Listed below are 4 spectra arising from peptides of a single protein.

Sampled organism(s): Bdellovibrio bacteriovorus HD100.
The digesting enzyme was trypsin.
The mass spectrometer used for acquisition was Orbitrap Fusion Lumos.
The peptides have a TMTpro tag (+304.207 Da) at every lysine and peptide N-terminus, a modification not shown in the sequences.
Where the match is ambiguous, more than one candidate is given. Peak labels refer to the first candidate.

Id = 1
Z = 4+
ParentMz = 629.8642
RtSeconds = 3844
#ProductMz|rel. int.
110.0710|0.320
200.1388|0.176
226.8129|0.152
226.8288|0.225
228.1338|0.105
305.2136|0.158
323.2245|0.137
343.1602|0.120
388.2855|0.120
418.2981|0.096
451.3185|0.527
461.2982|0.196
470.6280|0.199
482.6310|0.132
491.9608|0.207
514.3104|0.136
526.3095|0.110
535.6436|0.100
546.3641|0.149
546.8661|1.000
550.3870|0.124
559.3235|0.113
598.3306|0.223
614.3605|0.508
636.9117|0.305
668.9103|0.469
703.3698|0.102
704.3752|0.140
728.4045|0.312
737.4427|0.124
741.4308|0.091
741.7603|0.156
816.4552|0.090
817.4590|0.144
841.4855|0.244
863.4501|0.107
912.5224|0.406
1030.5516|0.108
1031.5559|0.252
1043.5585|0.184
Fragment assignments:
614.3605	y6
728.4045	y7
841.4855	y8
912.5224	y9
1043.5585	y10
418.2981	b1
546.8661	b4 2+
668.9103	b6 2+
737.4427	b7 2+
491.9608	b7 3+
535.6436	b8 3+
559.3235	b9 3+
200.1388	internal LN-CO
228.1338	internal LN
110.0710	imm. H
305.2136	whole tag
Likeliest peptide: LIEKPM[Oxidation]HMALNPSVGVR, 99%

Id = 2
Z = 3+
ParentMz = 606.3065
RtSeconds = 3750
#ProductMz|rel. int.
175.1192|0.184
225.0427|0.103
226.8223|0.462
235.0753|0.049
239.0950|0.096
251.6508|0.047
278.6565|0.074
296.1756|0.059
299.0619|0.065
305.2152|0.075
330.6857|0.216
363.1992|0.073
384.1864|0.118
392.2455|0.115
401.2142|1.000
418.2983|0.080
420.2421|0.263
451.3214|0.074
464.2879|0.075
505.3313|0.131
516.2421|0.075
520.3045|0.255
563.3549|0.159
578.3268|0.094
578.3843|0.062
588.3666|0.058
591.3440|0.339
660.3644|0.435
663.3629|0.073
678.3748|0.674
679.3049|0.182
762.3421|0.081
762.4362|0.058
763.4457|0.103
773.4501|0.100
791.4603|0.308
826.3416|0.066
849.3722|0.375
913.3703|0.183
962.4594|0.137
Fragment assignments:
175.1192	y1
401.2142	y3
516.2421	y4
679.3049	y5
826.3416	y6
913.3703	y7
392.2455	b1
520.3045	b2
591.3440	b3
678.3748	b4
791.4603	b5
384.1864	y3-NH3
762.3421	y6-CH4SO
849.3722	y7-CH4SO
962.4594	y8-CH4SO
660.3644	b4-H2O
773.4501	b5-H2O
235.0753	internal SM[Oxidation]
305.2152	whole tag
Likeliest peptide: SQASLLSM[Oxidation]YDPER, 99%

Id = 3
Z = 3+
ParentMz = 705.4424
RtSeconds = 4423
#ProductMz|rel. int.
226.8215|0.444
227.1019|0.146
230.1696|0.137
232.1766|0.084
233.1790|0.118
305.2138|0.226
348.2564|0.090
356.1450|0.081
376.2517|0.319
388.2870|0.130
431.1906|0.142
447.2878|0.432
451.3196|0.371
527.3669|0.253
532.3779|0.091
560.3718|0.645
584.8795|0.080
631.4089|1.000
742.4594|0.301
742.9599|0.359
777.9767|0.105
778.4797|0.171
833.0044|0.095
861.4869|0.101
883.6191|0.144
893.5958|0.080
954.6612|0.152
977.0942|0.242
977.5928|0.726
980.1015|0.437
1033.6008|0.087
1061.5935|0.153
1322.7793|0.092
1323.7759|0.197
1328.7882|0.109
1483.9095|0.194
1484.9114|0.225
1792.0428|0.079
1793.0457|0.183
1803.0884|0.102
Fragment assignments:
451.3196	y1
883.6191	y2
954.6612	y3
527.3669	y4 2+
584.8795	y5 2+
1483.9095	y8
742.4594	y8 2+
777.9767	y9 2+
376.2517	b1
447.2878	b2
560.3718	b3
631.4089	b4
1061.5935	b8
348.2564	a1
532.3779	a3
1033.6008	a8
431.1906	internal PFAD
305.2138	whole tag
742.9599	y8 2+ isotope
778.4797	y9 2+ isotope
1484.9114	y8 isotope
Likeliest peptide: AALAPFADVAKK, 99%

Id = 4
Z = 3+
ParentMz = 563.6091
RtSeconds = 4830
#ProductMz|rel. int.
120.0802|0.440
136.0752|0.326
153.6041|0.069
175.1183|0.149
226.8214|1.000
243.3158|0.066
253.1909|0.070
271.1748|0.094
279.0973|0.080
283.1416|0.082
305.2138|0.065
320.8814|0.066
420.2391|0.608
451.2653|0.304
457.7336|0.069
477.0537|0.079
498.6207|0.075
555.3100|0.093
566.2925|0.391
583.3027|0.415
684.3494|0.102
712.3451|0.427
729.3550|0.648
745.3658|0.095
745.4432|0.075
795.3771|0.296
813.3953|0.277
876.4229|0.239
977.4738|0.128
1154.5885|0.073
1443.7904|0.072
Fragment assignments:
175.1183	y1
451.2653	y3
566.2925	y4
729.3550	y5
876.4229	y6
977.4738	y7
420.2391	b1
583.3027	b2
712.3451	b3
813.3953	b4
271.1748	y2-NH3
795.3771	b4-H2O
555.3100	a2
684.3494	a3
279.0973	internal YD
120.0802	imm. F
136.0752	imm. Y
305.2138	whole tag
Likeliest peptide: DYETFYDYLR, 99%

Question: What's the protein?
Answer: Molybdopterin oxidoreductase, iron-sulfur binding subunit (hmoA, Q6MML9).

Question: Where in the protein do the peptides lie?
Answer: SQASLLSMYDPER (138-150), AALAPFADVAKK (338-349), DYETFYDYLR (537-546), LIEKPMHMALNPSVGVR (906-922).

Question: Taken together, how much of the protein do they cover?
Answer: Coverage by residue: 52 of 1033 (5%).